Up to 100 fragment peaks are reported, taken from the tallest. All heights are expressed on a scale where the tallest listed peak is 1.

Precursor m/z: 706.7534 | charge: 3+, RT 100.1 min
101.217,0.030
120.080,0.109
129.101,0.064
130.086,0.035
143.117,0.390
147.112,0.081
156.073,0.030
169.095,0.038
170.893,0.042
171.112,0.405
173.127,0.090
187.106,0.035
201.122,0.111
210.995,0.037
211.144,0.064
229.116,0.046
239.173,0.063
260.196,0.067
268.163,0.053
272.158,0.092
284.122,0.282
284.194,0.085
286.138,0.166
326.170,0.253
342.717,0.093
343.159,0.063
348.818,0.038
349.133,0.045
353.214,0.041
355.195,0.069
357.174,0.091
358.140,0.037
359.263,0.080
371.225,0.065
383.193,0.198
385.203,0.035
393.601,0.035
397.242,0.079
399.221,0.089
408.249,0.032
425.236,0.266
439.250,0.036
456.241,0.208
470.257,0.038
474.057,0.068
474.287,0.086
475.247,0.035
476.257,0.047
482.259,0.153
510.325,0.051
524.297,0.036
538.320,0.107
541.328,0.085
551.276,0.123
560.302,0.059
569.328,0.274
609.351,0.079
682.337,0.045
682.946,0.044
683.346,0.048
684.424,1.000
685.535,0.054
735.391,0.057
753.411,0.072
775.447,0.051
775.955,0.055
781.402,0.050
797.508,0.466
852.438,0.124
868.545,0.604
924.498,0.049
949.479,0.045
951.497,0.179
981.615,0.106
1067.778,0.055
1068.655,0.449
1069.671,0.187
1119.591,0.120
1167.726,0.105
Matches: {"AVIDGLPADVVSLALPLDVLK": "very strong, 99%"}
Mods: none
Theoretical neutral mass: 2117.2348 Da
Error: +1.7 ppm
Bond coverage: 16 of 20
Observed mass: 2117.238 Da
Peaks accounted for:
- y6, 684.424
- y8, 868.545
- y7, 797.508
- y10, 1068.655
- b2, 171.112
- a2, 143.117
- internal-PAD, 284.122
- b6, 569.328
- internal-PLDV, 425.236
- internal-PLD, 326.170
- b5, 456.241
- internal-DGLP, 383.193
- b10, 951.497
- internal-IDG, 286.138
- internal-PADVV, 482.259
- b9, 852.438
- b12-18, 1119.591
- internal-SL, 201.122
- internal-PLDVL, 538.320
- y9, 981.615
- y11, 1167.726
- y6(2+), 342.717
- internal-SLA, 272.158
- internal-SL-28, 173.127
- b4, 399.221
- y4, 474.287
- b3, 284.194
- a6, 541.328
- y1, 147.112
- y3, 359.263
- y2, 260.196
- a4, 371.225
- y1-18, 129.101
- internal-LP, 211.144
- y15(2+)+i, 775.955
- internal-GLP, 268.163
- y15(2+), 775.447
- internal-ID, 229.116
- internal-PA, 169.095
- internal-LPLD, 439.250
- internal-VIDG, 385.203
- internal-VS, 187.106
- y1-17, 130.086

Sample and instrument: The sample originates from Marchantia polymorpha. Recorded for this sample: run type: fraction series; material: thallus with rhizoids; pooled conditions: Tak-1, Tak-2, Mpfer-1, Mpmri-1; extract: strong cation exchange fractionation; fraction: SCX fraction 7. Protease used: trypsin. The measurements used Q Exactive Plus as the mass spectrometer and HCD for fragmentation.